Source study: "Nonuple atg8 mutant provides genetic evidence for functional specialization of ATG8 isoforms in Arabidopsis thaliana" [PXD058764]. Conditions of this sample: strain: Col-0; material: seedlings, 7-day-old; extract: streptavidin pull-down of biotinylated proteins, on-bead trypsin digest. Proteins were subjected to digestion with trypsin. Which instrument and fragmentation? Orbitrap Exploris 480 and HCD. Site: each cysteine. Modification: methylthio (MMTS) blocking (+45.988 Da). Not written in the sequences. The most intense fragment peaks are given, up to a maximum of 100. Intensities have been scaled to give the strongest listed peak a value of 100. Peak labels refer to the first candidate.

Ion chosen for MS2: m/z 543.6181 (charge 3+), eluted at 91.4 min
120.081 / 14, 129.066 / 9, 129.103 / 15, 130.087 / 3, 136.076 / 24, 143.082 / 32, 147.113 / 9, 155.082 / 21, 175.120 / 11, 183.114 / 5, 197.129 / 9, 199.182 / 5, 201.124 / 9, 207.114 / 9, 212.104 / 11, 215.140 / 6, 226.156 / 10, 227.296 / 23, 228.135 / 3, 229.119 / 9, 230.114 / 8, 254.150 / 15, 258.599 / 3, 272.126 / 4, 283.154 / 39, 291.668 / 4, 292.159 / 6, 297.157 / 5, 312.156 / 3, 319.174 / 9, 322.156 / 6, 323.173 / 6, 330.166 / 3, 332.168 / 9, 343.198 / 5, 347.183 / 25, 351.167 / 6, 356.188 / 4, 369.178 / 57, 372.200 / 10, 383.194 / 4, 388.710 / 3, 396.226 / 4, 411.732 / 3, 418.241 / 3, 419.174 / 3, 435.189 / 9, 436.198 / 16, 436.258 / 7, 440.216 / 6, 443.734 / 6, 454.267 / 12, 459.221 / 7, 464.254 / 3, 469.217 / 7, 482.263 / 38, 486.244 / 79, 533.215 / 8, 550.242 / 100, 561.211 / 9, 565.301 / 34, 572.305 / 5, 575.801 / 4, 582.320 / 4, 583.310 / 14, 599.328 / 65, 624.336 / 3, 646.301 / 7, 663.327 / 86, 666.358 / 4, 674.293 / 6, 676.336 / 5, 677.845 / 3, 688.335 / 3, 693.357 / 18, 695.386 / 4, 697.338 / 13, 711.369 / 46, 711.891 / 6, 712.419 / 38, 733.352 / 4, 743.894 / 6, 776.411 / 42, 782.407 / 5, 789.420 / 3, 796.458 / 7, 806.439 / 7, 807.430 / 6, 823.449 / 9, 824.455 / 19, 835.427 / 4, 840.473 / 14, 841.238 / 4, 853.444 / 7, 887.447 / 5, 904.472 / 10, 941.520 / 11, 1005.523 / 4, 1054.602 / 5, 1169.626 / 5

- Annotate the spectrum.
  175.120 y1 | 322.156 y2 | 436.198 y3 | 550.242 y4 | 663.327 y5 | 332.168 y5++ | 776.411 y6 | 388.710 y6++ | 904.472 y7 | 1005.523 y8 | 743.894 y13++ | 143.082 b2 | 297.157 b4 | 396.226 b5 | 624.336 b7 | 853.444 b9 | 372.200 y3-CH4SO | 419.174 y3-NH3 | 486.244 y4-CH4SO | 533.215 y4-NH3 | 599.328 y5-CH4SO | 646.301 y5-NH3 | 840.473 y7-CH4SO | 887.447 y7-NH3 | 941.520 y8-CH4SO | 1054.602 y9-CH4SO | 1169.626 y10-CH4SO | 711.891 y13-CH4SO++ | 835.427 b9-H2O | 254.150 int PGV | 272.126 int GVD | 312.156 int DLT-H2O | 330.166 int DLT | 343.198 int LTQ | 369.178 int PGVD | 482.263 int PGVDL | 583.310 int PGVDLT

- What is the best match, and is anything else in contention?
  AAPGVDLTQLLNNM[+15.9949]R - very strong